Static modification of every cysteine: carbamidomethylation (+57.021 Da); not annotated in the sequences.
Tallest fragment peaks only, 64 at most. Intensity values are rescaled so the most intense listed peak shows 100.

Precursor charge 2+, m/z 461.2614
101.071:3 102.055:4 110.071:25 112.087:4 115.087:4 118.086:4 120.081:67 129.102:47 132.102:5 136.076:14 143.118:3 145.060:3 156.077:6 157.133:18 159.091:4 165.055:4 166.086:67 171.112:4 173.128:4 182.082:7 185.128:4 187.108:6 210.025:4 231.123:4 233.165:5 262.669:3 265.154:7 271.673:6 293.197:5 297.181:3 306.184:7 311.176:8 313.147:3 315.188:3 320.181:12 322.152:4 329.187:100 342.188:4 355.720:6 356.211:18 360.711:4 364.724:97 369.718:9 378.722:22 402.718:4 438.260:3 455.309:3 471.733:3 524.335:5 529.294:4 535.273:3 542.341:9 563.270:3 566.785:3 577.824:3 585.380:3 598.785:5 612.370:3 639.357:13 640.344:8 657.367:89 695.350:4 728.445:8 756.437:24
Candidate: RKLGSDVF
Conf.: confident
Mods: none; Monoisotopic mass: 920.5080 Da; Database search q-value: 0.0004; Protein match: Calcium-independent phospholipase A2-gamma (PNPLA8, Q9NP80); Order not shown by the fragments: R1-G4
Marked peaks: 166.086 -> y1+ | 265.154 -> y2+ | 455.309 -> b4+ | 542.341 -> b5+ | 271.673 -> b5++ | 657.367 -> b6+ | 329.187 -> b6++ | 756.437 -> b7+ | 378.722 -> b7++ | 524.335 -> b5-H2O+ | 262.669 -> b5-H2O++ | 639.357 -> b6-H2O+ | 640.344 -> b6-NH3+ | 320.181 -> b6-H2O++ | 369.718 -> b7-H2O++ | 728.445 -> a7+ | 143.118 -> internal LG-CO | 145.060 -> internal GS | 171.112 -> internal LG | 112.087 -> Imm-R-NH3 | 120.081 -> Imm-F

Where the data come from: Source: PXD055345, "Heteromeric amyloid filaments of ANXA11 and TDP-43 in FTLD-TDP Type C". The sample was taken from Homo sapiens. Sample details: material: prefrontal cortex, sarkosyl-insoluble filament extract; clinical group: FTLD-TDP type C; extract: sarkosyl-insoluble, chymotrypsin digest; fraction: 3. Digestion was done with chymotrypsin. Acquisition: HCD on Q Exactive Plus.